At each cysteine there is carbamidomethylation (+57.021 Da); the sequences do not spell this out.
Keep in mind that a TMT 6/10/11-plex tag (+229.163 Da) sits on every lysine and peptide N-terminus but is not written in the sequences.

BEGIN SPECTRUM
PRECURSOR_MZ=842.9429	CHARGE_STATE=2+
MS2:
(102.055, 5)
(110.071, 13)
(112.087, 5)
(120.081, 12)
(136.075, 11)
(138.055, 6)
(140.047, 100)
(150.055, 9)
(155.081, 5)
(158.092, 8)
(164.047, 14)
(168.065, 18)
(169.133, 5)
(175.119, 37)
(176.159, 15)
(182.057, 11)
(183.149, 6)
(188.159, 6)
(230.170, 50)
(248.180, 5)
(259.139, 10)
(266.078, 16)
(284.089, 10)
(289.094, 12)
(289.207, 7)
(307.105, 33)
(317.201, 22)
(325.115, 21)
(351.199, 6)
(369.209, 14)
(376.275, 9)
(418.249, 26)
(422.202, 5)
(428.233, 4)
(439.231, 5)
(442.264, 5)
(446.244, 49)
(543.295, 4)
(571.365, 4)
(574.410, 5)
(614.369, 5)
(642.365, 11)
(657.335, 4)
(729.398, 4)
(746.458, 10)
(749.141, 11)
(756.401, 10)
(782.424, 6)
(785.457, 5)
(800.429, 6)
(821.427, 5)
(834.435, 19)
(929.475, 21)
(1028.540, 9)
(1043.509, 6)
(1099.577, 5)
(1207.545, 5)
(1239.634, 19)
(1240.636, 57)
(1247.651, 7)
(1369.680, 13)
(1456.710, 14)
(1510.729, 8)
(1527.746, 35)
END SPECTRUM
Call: SEPVSAEVAFYTR
Reliability: 99%
Calculated monoisotopic mass: 1683.8671 Da
Bond coverage: 11 of 12
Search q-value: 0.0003
Protein: Protein PTHB1 (NEMVEDRAFT_v1g10499, A7STA0)
Species: Nematostella vectensis
Neutral mass: 1683.871 Da
Residues the ladder does not order: Y11-T12
Peak annotations: immonium E = 102.06, immonium R-NH3 = 112.09, immonium F = 120.08, immonium Y = 136.08, y1-NH3 = 158.09, y1 = 175.12, whole tag = 230.17, y2-NH3 = 259.14, a1 = 289.21, b1 = 317.20, a2 = 418.25, y3-NH3 = 422.20, b2-H2O = 428.23, y3 = 439.23, b2 = 446.24, b3 = 543.30, a4 = 614.37, b4 = 642.37, y5 = 657.34, b5 = 729.40, y6 = 756.40, b6-H2O = 782.42, b6 = 800.43, parent-NH3^2 = 834.44, b7 = 929.48, b8 = 1028.54, y9 = 1043.51, b9 = 1099.58, y11 = 1239.63

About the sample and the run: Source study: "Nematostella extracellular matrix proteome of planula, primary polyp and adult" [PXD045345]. Organism: Nematostella vectensis. Cleavage enzyme: trypsin. The mass spectrometer was Q Exactive.